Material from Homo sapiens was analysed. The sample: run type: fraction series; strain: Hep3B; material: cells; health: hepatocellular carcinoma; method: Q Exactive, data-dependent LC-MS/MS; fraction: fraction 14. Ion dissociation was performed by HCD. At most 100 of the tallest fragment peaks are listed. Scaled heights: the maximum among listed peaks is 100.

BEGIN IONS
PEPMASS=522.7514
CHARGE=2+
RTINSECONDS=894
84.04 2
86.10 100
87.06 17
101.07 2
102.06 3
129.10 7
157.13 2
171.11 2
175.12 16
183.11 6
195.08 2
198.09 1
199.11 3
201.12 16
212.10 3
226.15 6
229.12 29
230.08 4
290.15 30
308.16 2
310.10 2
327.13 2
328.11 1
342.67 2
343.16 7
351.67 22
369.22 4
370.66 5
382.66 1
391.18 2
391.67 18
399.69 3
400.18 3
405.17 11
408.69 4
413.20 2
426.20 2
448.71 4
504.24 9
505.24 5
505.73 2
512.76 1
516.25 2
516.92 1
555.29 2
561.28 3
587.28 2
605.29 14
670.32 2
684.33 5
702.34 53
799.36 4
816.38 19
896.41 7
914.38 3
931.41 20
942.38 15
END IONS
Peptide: IDNPTVDDR, 99%
Chemical formula: C42H69N13O18; Calculated mass: 1043.4884 Da; Error: -0.1 ppm; Bonds covered: 8 of 8; Protein match: Vinculin (VCL, P18206); Protein positions: 504-512; Protein's organism: Homo sapiens; Residues whose order the peaks leave open: none
Peak identities: {"y1": 175.12, "y2": 290.15, "y3": 405.17, "y4": 504.24, "y5": 605.29, "y6": 702.34, "y6^2": 351.67, "y7": 816.38, "y7^2": 408.69, "y8": 931.41, "b2": 229.12, "b3": 343.16, "y5-H2O": 587.28, "y6-H2O": 684.33, "y6-H2O^2": 342.67, "y7-NH3": 799.36, "y7-H2O^2": 399.69, "y7-NH3^2": 400.18, "y8-NH3": 914.38, "a2": 201.12, "internal PT-CO": 171.11, "internal PT": 199.11, "internal NP": 212.10, "internal DN": 230.08, "internal DNP": 327.13, "internal PTVD": 413.20, "imm(L/I)": 86.10, "imm(N)": 87.06}